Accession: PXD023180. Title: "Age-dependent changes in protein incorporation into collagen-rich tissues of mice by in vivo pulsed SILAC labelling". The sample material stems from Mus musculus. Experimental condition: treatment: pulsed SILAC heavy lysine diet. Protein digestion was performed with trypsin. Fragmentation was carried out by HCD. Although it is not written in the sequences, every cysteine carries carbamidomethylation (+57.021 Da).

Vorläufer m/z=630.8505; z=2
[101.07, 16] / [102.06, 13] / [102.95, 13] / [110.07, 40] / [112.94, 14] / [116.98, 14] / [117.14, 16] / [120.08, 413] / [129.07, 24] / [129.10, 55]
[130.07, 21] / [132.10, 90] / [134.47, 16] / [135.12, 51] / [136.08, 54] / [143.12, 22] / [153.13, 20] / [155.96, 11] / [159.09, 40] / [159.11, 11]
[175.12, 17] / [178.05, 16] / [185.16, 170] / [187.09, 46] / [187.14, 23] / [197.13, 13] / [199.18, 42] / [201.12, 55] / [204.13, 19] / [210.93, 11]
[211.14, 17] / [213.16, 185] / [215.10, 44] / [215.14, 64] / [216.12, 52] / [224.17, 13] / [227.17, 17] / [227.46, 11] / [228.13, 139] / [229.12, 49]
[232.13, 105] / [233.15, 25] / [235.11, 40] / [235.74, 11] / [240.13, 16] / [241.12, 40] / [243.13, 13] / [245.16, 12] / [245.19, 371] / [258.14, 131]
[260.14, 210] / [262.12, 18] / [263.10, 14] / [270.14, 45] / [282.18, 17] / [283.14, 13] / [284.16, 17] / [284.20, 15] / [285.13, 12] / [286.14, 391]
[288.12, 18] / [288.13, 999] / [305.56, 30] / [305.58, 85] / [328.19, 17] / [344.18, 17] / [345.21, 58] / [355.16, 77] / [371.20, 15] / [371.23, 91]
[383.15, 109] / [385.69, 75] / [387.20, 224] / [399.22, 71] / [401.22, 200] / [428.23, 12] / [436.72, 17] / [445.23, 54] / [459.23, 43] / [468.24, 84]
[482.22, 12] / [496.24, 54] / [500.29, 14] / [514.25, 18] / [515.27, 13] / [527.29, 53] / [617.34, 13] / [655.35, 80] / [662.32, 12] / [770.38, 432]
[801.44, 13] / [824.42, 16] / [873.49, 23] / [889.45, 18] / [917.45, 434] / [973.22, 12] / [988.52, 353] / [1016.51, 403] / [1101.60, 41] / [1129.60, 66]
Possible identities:
* DRVGVQDFVLL, probability 0.98
Modifications: none
Formula: C57H93N15O17
Monoisotopic mass: 1259.6874 Da
Explained intensity: 37%
Bond coverage: 8 of 10
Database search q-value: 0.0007
Protein: Unconventional myosin-Ic (Myo1c, Q9WTI7)
Location: 44-54
Taxon: Mus musculus
Neutral mass: 1259.686 Da
Cleavage: one end was not made by the enzyme
Order not shown by the fragments: D1-V3
Assigned peaks: b8 = 917.45; b7 = 770.38; F immonium = 120.08; b9 = 1016.51; y2 = 245.19; a9 = 988.52; y1 = 132.10; b6 = 655.35; b7++ = 385.69; b10 = 1129.60; b5 = 527.29; b8++ = 459.23; a10 = 1101.60; a8 = 889.45; y2-H2O = 227.17; Q immonium = 101.07; b3 = 371.20; b4 = 428.23